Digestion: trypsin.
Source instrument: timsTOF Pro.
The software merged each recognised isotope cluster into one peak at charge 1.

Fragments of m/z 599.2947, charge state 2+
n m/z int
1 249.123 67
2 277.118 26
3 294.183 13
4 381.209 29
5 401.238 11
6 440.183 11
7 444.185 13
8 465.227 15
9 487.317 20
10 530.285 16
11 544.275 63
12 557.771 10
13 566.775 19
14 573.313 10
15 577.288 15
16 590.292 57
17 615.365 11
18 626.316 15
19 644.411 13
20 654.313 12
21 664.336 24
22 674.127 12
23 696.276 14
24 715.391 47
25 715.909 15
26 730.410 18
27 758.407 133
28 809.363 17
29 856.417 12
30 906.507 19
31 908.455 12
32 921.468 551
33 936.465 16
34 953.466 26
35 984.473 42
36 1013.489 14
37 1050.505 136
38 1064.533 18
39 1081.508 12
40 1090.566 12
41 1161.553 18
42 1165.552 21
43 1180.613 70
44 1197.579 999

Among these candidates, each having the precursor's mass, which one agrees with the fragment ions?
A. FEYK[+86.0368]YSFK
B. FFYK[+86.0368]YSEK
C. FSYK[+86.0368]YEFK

A, peptide FEYK[+86.0368]YSFK.

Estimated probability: 90%
What each peak is:
precursor: 1197.58
y6: 921.47
y7: 1050.51
y5: 758.41
a2: 249.12
y4: 544.28
precursor-H2O^2: 590.29
y3: 381.21
b2: 277.12
a4: 626.32
y2: 294.18
b4: 654.31
b3: 440.18